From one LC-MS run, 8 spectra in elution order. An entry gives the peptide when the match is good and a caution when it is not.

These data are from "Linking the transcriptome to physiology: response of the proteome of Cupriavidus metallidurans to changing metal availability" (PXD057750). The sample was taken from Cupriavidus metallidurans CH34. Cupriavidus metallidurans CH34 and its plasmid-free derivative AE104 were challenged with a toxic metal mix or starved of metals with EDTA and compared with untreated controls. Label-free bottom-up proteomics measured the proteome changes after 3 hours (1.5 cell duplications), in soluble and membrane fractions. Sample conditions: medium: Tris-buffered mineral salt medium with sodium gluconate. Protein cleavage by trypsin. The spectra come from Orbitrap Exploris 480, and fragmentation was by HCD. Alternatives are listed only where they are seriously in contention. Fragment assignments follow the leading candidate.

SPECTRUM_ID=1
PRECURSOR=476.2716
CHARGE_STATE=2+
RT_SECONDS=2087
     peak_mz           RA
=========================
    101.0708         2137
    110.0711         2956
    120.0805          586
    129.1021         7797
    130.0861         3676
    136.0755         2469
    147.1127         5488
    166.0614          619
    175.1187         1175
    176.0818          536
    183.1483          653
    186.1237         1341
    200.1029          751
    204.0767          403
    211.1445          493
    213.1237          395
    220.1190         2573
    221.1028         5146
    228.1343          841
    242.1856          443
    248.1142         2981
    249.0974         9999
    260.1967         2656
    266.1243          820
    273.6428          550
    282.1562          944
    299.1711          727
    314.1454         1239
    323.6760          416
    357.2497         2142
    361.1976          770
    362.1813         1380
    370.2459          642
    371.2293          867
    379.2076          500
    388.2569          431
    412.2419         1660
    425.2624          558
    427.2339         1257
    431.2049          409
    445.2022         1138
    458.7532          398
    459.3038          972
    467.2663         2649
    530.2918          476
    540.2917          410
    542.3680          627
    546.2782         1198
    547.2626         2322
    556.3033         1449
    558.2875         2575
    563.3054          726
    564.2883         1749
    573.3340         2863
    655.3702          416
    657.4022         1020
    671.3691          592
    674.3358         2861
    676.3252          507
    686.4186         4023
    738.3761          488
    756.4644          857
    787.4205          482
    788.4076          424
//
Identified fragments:
147.1127,y1
260.1967,y2
388.2569,y3
573.3340,y5
686.4186,y6
412.2419,y7²⁺
266.1243,b2
379.2076,b3
564.2883,b5
129.1021,y1-H2O
130.0861,y1-NH3
242.1856,y2-H2O
370.2459,y3-H2O
371.2293,y3-NH3
556.3033,y5-NH3
248.1142,b2-H2O
249.0974,b2-NH3
361.1976,b3-H2O
362.1813,b3-NH3
546.2782,b5-H2O
547.2626,b5-NH3
273.6428,b5-H2O²⁺
674.3358,b6-H2O
787.4205,b7-H2O
788.4076,b7-NH3
101.0708,a1
467.2663,parent-H2O²⁺
200.1029,int(AQ)
228.1343,int(LN)
299.1711,int(LNA)
314.1454,int(NAQ)
110.0711,imm H
Proposed sequence: QHLNAQLK (prob. 99%)
Mods: none
Formula: C41H70N14O12
Precursor neutral mass: 950.529 Da

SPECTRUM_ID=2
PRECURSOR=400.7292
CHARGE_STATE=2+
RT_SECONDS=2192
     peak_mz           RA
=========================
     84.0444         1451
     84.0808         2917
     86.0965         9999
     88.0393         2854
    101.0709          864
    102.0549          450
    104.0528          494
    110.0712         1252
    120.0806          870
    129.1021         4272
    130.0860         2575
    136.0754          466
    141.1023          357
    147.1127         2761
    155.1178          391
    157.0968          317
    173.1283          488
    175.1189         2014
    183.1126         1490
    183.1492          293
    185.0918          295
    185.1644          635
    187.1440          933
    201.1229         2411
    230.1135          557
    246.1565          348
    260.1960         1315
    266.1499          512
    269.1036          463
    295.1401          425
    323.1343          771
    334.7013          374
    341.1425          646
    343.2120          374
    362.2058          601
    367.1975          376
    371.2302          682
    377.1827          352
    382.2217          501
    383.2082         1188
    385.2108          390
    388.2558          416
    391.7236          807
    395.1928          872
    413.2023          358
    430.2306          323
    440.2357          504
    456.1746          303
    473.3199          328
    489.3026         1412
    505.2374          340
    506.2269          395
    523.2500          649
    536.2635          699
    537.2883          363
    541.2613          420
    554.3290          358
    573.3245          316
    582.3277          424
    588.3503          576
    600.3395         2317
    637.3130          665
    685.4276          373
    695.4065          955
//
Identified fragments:
147.1127,y1
260.1960,y2
388.2558,y3
489.3026,y4
685.4276,y6
343.2120,y6²⁺
413.2023,b4
541.2613,b5
129.1021,y1-H2O
130.0860,y1-NH3
371.2302,y3-NH3
554.3290,y5-H2O
334.7013,y6-NH3²⁺
395.1928,b4-H2O
523.2500,b5-H2O
637.3130,b6-NH3
88.0393,a1
201.1229,a2
385.2108,a4
391.7236,parent-H2O²⁺
157.0968,int(T(-18.01)T-CO)
185.0918,int(T(-18.01)T)
230.1135,int(TQ)
84.0444,imm Q-NH3
84.0808,imm K-NH3
86.0965,imm L/I
101.0709,imm Q
Proposed sequence: DLT(-18.01)TQLK (prob. 85%)
Mods: dehydration on T3
Formula: C35H61N9O12
Precursor neutral mass: 799.444 Da

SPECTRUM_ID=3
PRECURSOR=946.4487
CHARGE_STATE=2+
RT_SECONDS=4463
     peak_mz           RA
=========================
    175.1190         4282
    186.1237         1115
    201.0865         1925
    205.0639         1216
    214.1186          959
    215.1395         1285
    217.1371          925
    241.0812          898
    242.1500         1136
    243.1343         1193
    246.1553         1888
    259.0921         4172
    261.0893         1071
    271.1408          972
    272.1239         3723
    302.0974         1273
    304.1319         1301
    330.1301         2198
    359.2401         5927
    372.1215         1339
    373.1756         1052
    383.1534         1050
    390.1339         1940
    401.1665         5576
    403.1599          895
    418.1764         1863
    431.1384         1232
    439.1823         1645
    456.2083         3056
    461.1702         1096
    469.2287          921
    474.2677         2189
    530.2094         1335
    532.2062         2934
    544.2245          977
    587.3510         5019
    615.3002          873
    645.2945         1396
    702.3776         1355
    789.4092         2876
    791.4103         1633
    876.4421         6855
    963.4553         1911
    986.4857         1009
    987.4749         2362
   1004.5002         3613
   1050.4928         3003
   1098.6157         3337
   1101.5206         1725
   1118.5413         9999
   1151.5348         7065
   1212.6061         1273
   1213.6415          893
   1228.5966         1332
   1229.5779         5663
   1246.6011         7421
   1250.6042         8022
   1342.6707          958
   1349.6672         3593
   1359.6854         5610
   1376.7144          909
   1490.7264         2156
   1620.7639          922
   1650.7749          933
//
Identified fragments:
175.1190,y1
246.1553,y2
359.2401,y3
474.2677,y4
587.3510,y5
702.3776,y6
789.4092,y7
876.4421,y8
1004.5002,y9
1118.5413,y10
1246.6011,y11
1359.6854,y12
1490.7264,y13
272.1239,b3
401.1665,b4
532.2062,b5
645.2945,b6
986.4857,y9-H2O
987.4749,y9-NH3
1101.5206,y10-NH3
1228.5966,y11-H2O
1229.5779,y11-NH3
1342.6707,y12-NH3
383.1534,b4-H2O
201.0865,int(AE)
241.0812,int(EE-H2O)
242.1500,int(LQ)
259.0921,int(EE)
261.0893,int(EM)
330.1301,int(AEE)
372.1215,int(EEM-H2O)
390.1339,int(EEM)
461.1702,int(AEEM)
Proposed sequence: AAEEMLQNQSSDLDLAR at M+1 (prob. 99%)
Mods: none
Formula: C76H127N23O31S
Precursor neutral mass: 1890.883 Da (M+1 peak)

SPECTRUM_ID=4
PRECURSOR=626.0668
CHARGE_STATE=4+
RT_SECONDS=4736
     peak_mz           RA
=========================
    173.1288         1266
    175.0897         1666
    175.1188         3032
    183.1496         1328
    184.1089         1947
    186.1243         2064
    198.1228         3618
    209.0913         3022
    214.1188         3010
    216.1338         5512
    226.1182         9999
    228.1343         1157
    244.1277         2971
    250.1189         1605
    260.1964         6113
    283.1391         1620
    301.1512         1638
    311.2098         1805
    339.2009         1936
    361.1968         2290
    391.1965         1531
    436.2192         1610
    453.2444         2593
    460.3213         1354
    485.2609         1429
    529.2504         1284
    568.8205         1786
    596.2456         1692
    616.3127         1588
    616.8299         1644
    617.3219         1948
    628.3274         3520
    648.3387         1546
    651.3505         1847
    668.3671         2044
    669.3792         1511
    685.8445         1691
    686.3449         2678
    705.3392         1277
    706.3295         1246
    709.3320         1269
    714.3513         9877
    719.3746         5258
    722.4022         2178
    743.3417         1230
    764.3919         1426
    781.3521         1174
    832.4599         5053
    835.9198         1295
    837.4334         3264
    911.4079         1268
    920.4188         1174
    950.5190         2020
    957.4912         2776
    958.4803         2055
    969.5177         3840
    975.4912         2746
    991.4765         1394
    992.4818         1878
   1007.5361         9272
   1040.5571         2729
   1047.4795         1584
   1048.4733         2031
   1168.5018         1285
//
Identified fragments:
260.1964,y2
648.3387,y5
719.3746,y6
832.4599,y7
969.5177,y8
485.2609,y8²⁺
1040.5571,y9
628.3274,y12²⁺
685.8445,y13²⁺
714.3513,y14²⁺
835.9198,y17²⁺
216.1338,b2
668.3671,b7
975.4912,b10
705.3392,b22³⁺
198.1228,b2-H2O
651.3505,b7-NH3
436.2192,b9-NH3²⁺
226.1182,int(PGA)
228.1343,int(LN)
244.1277,int(GSV)
301.1512,int(GSVG)
339.2009,int(PGAL)
391.1965,int(LNY)
453.2444,int(PGALN)
616.3127,int(PGALNY)
686.3449,y13²⁺ 13C
Proposed sequence: SKPGALNYGSVGN(+0.98)GSAAHLAMEQLK (prob. 98%)
Mods: deamidation on N13
Formula: C107H173N31O36S
Precursor neutral mass: 2500.238 Da

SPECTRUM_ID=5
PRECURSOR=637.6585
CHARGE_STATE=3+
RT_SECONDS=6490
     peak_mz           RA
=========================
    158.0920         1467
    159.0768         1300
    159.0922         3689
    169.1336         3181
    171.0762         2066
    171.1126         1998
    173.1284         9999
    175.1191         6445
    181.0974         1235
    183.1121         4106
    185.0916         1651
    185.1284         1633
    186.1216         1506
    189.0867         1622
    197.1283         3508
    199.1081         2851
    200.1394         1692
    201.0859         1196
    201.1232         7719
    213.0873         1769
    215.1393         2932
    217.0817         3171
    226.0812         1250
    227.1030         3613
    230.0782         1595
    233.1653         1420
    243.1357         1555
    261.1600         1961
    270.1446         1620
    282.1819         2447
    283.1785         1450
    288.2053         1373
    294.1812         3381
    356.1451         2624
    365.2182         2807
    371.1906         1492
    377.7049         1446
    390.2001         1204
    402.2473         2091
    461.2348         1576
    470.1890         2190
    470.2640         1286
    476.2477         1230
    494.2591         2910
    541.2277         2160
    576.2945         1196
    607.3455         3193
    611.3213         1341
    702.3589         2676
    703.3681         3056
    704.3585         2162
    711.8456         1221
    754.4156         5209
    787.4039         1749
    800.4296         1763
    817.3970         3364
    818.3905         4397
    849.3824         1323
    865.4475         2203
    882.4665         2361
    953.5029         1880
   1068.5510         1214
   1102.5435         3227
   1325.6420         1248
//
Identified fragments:
294.1812,y2
365.2182,y3
183.1121,y3²⁺
494.2591,y4
607.3455,y5
754.4156,y6
377.7049,y6²⁺
882.4665,y7
953.5029,y8
1325.6420,y11
711.8456,y12²⁺
201.1232,b2
476.2477,y4-H2O
865.4475,y7-NH3
282.1819,b3-H2O
470.2640,b5-H2O
173.1284,a2
356.1451,int(PEE)
390.2001,int(FLE)
461.2348,int(FLEA)
470.1890,int(PEEN)
541.2277,int(PEENA)
Proposed sequence: VTVSTPEENAQFLEAFK at M+1 (prob. 99%)
Mods: none
Formula: C86H132N20O29
Precursor neutral mass: 1909.954 Da (M+1 peak)

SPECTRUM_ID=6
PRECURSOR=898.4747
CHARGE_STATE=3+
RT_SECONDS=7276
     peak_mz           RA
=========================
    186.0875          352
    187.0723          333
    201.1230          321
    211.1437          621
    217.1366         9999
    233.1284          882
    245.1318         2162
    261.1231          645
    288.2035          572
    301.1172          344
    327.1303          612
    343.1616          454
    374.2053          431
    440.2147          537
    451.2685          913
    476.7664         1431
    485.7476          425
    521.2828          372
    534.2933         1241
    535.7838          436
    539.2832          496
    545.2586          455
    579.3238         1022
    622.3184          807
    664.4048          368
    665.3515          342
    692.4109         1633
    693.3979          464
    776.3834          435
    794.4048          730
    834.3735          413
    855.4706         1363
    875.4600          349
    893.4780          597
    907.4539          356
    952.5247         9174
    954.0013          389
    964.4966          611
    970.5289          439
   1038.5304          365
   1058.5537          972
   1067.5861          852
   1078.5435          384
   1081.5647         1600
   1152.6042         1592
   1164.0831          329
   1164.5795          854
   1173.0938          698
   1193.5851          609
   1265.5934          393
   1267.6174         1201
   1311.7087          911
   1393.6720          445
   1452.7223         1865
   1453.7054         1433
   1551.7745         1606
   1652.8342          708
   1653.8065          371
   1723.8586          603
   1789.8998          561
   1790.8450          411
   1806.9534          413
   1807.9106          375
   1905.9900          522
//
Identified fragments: none made
Proposed sequence: unidentified
Precursor neutral mass: 2692.402 Da

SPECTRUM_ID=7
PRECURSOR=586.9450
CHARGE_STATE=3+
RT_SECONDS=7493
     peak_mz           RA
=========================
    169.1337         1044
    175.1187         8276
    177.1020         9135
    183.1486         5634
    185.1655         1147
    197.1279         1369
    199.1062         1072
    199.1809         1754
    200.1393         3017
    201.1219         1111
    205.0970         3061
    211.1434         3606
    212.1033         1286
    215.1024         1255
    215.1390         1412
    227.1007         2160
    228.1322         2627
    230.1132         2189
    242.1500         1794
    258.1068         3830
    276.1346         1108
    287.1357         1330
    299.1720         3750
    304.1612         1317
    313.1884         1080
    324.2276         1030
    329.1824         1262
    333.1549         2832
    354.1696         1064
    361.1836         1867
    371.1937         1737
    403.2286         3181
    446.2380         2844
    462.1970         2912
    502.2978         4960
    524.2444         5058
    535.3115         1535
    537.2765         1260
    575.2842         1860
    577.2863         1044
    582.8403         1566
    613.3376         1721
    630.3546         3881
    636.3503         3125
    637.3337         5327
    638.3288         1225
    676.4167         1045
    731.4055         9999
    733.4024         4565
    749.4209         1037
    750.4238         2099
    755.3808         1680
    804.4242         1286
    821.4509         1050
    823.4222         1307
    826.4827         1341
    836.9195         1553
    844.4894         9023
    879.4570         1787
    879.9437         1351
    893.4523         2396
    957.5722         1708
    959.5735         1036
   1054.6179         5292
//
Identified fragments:
175.1187,y1
304.1612,y2
361.1836,y3
524.2444,y4
637.3337,y5
750.4238,y6
821.4509,y7
228.1322,b2
299.1720,b3
446.2380,b4
577.2863,b5
287.1357,y2-NH3
804.4242,y7-NH3
200.1393,a2
Proposed sequence: (+57.02)-AVAFMMDDALLYGER (prob. 75%)
Precursor neutral mass: 1757.813 Da

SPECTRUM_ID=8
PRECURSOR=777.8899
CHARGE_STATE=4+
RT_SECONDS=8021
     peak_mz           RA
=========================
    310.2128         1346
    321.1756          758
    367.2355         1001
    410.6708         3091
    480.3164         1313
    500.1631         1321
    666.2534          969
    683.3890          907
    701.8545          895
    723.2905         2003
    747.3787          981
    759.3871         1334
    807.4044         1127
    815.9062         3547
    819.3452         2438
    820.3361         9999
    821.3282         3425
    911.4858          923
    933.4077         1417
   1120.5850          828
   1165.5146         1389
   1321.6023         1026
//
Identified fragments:
321.1756,y3
666.2534,y6
723.2905,y7
820.3361,y8
410.6708,y8²⁺
933.4077,y9
480.3164,b5
310.2128,int(IPV)
367.2355,int(GIPV)
500.1631,int(PGN(+0.98)DD)
Proposed sequence: LGIPVIGVVDTNHSPEGIDYVIPGN(+0.98)DDSSK (prob. 55%)
Precursor neutral mass: 3107.530 Da